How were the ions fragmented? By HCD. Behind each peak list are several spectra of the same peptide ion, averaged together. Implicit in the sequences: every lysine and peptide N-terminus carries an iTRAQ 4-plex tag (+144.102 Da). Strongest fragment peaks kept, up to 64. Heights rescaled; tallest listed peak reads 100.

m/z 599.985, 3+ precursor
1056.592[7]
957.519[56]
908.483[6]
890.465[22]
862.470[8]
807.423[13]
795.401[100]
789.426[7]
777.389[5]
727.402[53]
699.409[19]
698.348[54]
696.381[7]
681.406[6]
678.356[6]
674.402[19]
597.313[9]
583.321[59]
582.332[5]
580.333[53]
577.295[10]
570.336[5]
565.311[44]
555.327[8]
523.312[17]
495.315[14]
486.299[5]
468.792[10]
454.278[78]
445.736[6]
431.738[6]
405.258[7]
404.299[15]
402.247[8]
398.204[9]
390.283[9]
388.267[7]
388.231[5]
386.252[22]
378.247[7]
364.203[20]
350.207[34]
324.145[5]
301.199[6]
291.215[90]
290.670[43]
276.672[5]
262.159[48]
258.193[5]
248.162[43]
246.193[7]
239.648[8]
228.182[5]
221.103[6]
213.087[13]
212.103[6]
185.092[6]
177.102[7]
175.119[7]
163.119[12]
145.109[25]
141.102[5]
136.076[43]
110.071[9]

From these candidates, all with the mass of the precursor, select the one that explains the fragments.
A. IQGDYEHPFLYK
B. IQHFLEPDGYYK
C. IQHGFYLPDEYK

Option C. The number of matched b and y ions is 5 for A, 6 for B and 17 for C.

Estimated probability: 99%
Ion assignments: 795.401 is y5 | 291.215 is y1 | 454.278 is y2 | 583.321 is y3 | 698.348 is y4 | 580.333 is b4 | 727.402 is b5 | 262.159 is b3^2 | 565.311 is y3-H2O | 290.670 is b4^2 | 136.076 is Imm-Y | 145.109 is cleaved tag | 386.252 is b2 | 890.465 is b6 | 364.203 is b5^2 | 699.409 is a5 | 523.312 is b3 | 495.315 is a3 | 213.087 is internal PD | 398.204 is y5^2 | 110.071 is Imm-H | 862.470 is a6 | 185.092 is internal PD-CO | 445.736 is b6^2 | 908.483 is y6 | 777.389 is y5-H2O | 258.193 is b1